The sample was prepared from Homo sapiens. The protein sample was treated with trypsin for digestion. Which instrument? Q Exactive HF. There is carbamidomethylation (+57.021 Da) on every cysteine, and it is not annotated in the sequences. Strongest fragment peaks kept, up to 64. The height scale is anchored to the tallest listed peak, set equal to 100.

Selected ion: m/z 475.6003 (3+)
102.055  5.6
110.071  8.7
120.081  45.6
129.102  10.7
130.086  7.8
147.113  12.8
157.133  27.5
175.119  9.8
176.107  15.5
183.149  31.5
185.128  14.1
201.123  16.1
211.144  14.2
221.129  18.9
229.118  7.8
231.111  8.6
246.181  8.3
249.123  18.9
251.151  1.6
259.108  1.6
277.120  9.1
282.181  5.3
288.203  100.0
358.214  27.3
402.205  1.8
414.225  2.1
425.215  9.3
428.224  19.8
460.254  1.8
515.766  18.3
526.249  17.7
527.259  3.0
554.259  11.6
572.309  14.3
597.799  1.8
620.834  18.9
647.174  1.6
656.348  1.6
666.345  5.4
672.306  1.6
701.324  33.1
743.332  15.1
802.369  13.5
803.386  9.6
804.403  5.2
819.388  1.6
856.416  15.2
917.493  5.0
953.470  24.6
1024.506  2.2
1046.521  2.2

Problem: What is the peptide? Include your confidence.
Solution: LAPLAEDVRGN(deam)LR [0.99]

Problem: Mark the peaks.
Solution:
  102.055 Imm-E
  157.133 a2
  175.119 y1
  185.128 b2
  282.181 b3
  288.203 y2
  358.214 y6^2
  414.225 y11^3
  428.224 int(DVRG)
  460.254 y4
  515.766 y9^2
  526.249 int(PLAED)
  572.309 y10^2
  620.834 y11^2
  656.348 y12^2